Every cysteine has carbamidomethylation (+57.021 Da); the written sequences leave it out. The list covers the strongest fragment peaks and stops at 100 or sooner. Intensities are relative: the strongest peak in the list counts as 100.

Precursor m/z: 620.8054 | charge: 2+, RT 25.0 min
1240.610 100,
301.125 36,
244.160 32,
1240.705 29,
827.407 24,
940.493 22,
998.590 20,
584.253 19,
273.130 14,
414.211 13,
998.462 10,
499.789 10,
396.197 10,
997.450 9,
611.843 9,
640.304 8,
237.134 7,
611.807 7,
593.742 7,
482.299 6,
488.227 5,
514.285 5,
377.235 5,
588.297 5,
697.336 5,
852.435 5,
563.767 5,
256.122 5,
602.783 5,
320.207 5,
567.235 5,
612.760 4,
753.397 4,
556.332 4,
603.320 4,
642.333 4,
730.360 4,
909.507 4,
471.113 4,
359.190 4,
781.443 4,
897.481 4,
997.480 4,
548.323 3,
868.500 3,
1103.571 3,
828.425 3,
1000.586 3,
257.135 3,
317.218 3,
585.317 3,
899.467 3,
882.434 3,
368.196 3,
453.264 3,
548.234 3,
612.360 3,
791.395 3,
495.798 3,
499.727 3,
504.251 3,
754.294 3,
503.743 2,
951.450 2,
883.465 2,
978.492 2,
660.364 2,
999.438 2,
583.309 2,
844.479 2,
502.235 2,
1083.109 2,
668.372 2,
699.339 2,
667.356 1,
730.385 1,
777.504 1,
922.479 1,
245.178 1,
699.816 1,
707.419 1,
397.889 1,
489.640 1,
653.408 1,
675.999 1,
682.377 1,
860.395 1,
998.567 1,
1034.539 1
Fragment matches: {"y2": 244.160, "y3": 359.190, "y4": 488.227, "y6": 730.360, "y7": 827.407, "y8": 940.493, "y9": 1103.571, "b2": 301.125, "b3": 414.211, "b5": 640.304, "b6": 753.397, "b7": 882.434, "b8": 997.450, "y5-H2O": 583.309, "y8-H2O": 922.479, "b3-H2O": 396.197, "b6-H2O²⁺": 368.196, "a2": 273.130, "precursor-H2O²⁺": 611.807, "precursor": 1240.610, "internal PEIED": 584.253, "b8 isotope": 998.462}
Peptide: HYLPEIEDPK - 0.50; or HYLPELEDPK - 0.50
These differ only by I and L, which have the same mass.
Neutral mass: 1239.596 Da

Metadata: Proteins were digested with trypsin.